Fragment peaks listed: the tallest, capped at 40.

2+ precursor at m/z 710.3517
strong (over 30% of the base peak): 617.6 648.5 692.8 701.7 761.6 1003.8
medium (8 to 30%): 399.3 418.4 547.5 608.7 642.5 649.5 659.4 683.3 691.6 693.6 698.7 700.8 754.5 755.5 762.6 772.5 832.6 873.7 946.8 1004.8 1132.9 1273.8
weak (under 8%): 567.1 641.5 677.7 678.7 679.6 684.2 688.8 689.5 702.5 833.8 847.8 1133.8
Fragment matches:
ion	m/z
prec-H2O++	701.7
y_10	1003.8
y_12++	617.6
y_6	648.5
y_7	761.6
y_8	832.6
y_11	1132.9
y_9	946.8
y_10 isotope	1004.8
b_7	659.4
b_8	772.5
b_13	1273.8
y_5	547.5
b_8-NH3	755.5
b_7-NH3	642.5
y_4	418.4
y_6 isotope	649.5
y_7 isotope	762.6
y_12-H2O++	608.7
b_8-H2O	754.5
b_4-H2O	399.3
y_11++	567.1
y_11 isotope	1133.8
y_8 isotope	833.8
b_7-H2O	641.5
Peptide matches: {"DATEGNALTETGIK": "99%"}
Mods: none; Theoretical neutral mass: 1418.6889 Da; Precursor error: -0.0 ppm; Share of listed intensity explained: 76%; Bonds covered: 10 of 13; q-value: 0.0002; Precursor neutral mass: 1418.689 Da; Order not shown by the fragments: D1-A2, T11-I13

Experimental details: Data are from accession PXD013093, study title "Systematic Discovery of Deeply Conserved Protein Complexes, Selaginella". The material is from Selaginella moellendorffii. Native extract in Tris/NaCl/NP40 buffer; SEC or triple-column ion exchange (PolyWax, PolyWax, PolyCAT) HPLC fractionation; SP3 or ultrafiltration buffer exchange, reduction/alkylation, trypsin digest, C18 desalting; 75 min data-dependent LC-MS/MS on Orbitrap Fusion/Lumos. Conditions of this sample: run type: fraction series; material: green tissue; extract: native protein extract, size exclusion chromatography; fraction: SEC fraction 06. Enzymatic digestion was performed using trypsin. The data come from Orbitrap Fusion Lumos. Expect fragment mass errors of up to 0.5 m/z.